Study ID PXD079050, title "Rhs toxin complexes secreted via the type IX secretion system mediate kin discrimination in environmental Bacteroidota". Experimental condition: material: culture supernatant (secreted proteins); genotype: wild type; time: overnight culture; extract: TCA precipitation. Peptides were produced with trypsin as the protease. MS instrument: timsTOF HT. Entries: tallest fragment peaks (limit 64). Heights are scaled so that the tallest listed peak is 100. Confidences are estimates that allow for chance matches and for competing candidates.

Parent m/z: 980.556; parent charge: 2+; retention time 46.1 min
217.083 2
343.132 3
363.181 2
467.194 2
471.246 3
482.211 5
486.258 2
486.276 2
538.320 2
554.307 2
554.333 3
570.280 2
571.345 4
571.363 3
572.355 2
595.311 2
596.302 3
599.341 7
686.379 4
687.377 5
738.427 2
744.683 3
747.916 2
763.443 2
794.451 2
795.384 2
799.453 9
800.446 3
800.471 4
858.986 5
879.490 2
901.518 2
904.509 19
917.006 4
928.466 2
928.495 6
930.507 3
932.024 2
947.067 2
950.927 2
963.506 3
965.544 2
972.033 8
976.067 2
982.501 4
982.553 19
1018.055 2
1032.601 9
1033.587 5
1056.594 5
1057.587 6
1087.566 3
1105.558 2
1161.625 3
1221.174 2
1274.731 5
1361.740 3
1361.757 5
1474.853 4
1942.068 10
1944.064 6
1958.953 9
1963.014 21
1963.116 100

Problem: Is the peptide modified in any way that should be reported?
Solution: Yes, it has carbamidomethylation on C15.

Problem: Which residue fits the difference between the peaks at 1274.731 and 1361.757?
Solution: The match is serine (S): gap 87.026, residue mass 87.032.

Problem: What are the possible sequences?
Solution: KDEILSLEKPVIIFC[Carbamidomethyl]R (near certain)

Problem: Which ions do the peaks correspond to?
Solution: 482.211: y3; 595.311: y4; 904.509: y7; 1032.601: y8; 1161.625: y9; 1274.731: y10; 1361.757: y11; 1474.853: y12; 858.986: y14²⁺; 486.258: b4; 599.341: b5; 686.379: b6; 799.453: b7; 928.495: b8; 1056.594: b9; 571.345: a5; 972.033: precursor-NH3²⁺; 471.246: internal DEIL

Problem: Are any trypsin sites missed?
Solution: Yes, 1; the enzyme did not cut after K1.

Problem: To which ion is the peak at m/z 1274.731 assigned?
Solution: Ion: y10. m/z: 1274.731. Corresponds to the last 10 residues (LEKPVIIFCR), charge 1+.

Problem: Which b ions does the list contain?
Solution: b4, b5, b6, b7, b8 and b9.